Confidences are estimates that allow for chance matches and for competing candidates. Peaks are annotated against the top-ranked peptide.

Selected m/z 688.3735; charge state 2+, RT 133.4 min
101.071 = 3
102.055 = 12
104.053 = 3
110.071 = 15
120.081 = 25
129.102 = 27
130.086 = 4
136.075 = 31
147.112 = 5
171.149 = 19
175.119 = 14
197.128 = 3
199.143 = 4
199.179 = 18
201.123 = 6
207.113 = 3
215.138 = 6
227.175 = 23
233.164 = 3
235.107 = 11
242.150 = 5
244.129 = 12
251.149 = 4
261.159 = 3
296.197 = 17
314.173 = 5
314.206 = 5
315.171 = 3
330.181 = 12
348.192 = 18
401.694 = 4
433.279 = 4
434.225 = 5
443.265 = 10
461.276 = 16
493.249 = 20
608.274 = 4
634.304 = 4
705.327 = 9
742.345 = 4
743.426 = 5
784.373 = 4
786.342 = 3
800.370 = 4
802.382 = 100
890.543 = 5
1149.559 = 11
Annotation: 175.119: y1 +R | 493.249: y4 +GNF | 608.274: y5 +D | 705.327: y6 +P | 802.382: y7 +P | 401.694: y7^2 | 1149.559: y10 +SFI | 227.175: b2 +IL | 314.206: b3 +S | 461.276: b4 +F | 784.373: y7-H2O | 296.197: b3-H2O | 443.265: b4-H2O | 199.179: a2 | 433.279: a4 | 201.123: int LS | 207.113: int SF-CO | 233.164: int FI-CO | 235.107: int SF | 261.159: int FI | 330.181: int LSF-H2O | 348.192: int LSF | 120.081: imm. F
What it could be:
1) ILSFIPPDGNFR | 99%
Elemental formula: C65H98N16O17
Precursor error: +2.1 ppm
Backbone bonds with an ion: 8 of 11
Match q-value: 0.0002
Precursor neutral mass: 1374.732 Da

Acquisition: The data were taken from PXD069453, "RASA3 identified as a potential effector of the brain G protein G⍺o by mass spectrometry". Sample source (organism): Mus musculus. Recorded for this sample: material: whole brain lysate immunoprecipitate; treatment: anti-Gαo IP, GTPγS; dose: 100 µM nucleotide; extract: gel plug in-gel tryptic digest. Digestion was done with trypsin. Data acquired on Q Exactive Plus.